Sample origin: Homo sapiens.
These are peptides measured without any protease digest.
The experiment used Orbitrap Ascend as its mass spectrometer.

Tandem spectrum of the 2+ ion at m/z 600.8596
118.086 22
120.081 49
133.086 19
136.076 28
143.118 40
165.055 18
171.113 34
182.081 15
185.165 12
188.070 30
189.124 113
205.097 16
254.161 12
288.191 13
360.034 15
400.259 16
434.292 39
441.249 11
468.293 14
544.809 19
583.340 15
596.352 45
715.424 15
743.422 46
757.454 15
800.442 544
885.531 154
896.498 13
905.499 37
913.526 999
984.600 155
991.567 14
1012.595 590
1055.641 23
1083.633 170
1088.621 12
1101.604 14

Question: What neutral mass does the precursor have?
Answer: Multiplying (m/z − 1.00728) by 2 gives a neutral mass of 1199.705 Da.

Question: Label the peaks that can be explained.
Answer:
118.09 → y1 +V
189.12 → y2 +A
288.19 → y3 +V
254.16 → b2 +RP
468.29 → b4 +TL
596.35 → b5 +Q
743.42 → b6 +F
800.44 → b7 +G
913.53 → b8 +L
1012.60 → b9 +V
1083.63 → b10 +A
171.11 → y2-H2O
896.50 → b8-NH3
715.42 → a6
885.53 → a8
984.60 → a9
1055.64 → a10
205.10 → internal FG
120.08 → imm(F)

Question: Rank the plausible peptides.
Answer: RPTLQFGLVAV
Confidence: very strong
Lower-ranked matches: none in contention

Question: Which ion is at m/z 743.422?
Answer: The m/z 743.422 peak is b6, meaning the first 6 residues (RPTLQF), charge 1+.

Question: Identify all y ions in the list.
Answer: y1, y2 and y3.

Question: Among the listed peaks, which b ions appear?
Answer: b2, b4, b5, b6, b7, b8, b9 and b10.

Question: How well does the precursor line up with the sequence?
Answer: Using the theoretical m/z of 600.8586, one obtains an error of +1.7 ppm.